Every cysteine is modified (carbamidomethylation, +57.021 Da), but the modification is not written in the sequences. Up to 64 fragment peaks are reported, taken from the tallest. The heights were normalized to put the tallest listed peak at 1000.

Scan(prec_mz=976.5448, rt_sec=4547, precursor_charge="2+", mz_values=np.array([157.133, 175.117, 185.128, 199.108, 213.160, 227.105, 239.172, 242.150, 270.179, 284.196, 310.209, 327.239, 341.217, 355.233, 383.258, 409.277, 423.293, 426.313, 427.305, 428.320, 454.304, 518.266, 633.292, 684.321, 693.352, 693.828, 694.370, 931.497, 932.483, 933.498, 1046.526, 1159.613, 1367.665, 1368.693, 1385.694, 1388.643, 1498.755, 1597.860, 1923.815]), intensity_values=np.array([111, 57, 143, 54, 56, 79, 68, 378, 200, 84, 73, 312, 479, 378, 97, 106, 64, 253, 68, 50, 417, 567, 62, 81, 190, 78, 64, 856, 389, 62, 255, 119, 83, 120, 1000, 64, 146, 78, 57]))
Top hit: AIGLVIPELN[Deamidated]GKLDGSAQR
Probability correct: 0.95
Modified residues: deamidation on N10 | Elemental formula: C85H146N24O28 | Theoretical neutral mass: 1951.0738 Da | Intensity explained: 71% | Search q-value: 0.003 | Source protein: Glyceraldehyde-3-phosphate dehydrogenase (gap, A0A0H2ZNS0) | Observed mass: 1951.075 Da | Residues whose order the peaks leave open: A1-I2, P7-E8, G11-L13, G15-Q18
Fragment matches: 1385.69 y13, 931.50 y9, 518.27 y5, 454.30 b5, 355.23 b4, 242.15 b3, 327.24 a4, 1046.53 y10, 270.18 int GLV, 693.35 y13++, 185.13 b2, 1368.69 y13-NH3, 1159.61 y11, 157.13 a2, 284.20 int IGL, 1367.67 y13-H2O, 1597.86 y15, 423.29 int LVIP, 633.29 y6, 175.12 y1, 213.16 int LV

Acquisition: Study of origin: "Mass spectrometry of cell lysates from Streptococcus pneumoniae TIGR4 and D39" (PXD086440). Species in the dataset: Streptococcus pneumoniae TIGR4 and Streptococcus pneumoniae D39. Conditions of this sample: strain: D39; genotype: wild type; material: cell lysate; extract: size-exclusion fractions 4-5, >10 kDa, SDS-PAGE band. Digest: trypsin. Instrument: Q Exactive HF.